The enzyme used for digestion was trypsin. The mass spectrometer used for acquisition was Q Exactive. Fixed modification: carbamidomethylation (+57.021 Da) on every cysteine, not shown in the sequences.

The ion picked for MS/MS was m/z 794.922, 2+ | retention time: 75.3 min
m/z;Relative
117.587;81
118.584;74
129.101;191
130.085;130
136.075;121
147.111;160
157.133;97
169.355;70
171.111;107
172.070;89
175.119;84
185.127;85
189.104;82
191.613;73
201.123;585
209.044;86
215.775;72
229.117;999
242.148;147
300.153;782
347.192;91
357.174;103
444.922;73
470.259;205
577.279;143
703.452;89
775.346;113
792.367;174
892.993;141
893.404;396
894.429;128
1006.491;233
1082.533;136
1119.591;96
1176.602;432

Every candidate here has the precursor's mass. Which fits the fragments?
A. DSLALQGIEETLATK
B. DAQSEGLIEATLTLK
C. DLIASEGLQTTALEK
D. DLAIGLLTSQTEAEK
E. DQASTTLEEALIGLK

The answer is D, DLAIGLLTSQTEAEK. Ion matches (b and y): 1 for A, 1 for B, 3 for C, 11 for D and 1 for E.

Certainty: 99%
Explained peaks:
ion	m/z
b2	229.117
b3	300.153
a2	201.123
y11	1176.602
y8	893.404
y9	1006.491
b5	470.259
y1-H2O	129.101
y7	792.367
y1	147.111
int(AIG)	242.148
y5	577.279
y1-NH3	130.085
y7-NH3	775.346
int(IG)	171.111
int(LA-CO)	157.133
y10	1119.591
y3	347.192
int(LA)	185.127